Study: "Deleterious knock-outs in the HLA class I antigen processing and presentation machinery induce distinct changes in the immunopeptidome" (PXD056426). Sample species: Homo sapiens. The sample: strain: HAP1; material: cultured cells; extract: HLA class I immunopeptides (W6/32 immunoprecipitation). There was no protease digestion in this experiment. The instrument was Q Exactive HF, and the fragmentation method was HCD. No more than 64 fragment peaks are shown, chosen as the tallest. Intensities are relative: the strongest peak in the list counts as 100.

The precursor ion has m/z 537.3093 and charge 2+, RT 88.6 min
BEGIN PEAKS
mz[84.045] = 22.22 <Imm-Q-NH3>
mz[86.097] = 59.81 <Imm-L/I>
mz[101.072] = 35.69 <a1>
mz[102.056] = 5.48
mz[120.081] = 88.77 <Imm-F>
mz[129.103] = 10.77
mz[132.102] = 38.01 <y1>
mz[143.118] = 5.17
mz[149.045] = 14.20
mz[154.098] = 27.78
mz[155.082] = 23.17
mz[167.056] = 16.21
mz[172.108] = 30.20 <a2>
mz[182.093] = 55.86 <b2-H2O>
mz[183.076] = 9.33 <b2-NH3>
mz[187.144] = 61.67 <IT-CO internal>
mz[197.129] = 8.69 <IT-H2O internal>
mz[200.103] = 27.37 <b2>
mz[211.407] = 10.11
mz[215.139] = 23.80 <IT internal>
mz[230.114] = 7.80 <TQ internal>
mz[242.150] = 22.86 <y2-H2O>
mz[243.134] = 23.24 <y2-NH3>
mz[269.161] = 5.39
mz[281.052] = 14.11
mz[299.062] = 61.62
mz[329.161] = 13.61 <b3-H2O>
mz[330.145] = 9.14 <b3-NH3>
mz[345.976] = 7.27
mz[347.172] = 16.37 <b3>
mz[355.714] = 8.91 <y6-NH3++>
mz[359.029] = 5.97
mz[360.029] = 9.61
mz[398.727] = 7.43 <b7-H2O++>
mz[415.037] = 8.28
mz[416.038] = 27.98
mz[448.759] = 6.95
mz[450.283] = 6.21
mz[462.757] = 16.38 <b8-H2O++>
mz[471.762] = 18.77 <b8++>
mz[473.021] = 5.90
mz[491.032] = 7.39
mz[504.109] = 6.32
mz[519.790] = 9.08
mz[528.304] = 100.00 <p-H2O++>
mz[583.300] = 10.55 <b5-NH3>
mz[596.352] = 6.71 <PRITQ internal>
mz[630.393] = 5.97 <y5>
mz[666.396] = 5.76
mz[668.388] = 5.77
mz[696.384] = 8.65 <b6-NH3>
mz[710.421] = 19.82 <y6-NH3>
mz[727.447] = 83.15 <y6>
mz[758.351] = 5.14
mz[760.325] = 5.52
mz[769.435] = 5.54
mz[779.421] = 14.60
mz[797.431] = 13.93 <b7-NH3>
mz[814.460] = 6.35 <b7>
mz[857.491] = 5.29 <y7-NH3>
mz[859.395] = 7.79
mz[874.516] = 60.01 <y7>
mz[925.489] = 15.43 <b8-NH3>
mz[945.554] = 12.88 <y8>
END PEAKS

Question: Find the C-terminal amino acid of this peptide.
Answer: Leucine or isoleucine, i.e. L/I.

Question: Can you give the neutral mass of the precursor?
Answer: In daltons, 1072.604, from (m/z − 1.00728) × 2.

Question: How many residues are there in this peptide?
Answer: The peptide has 9 residues.

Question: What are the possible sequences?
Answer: QAFPRITQL
Estimated probability: 99%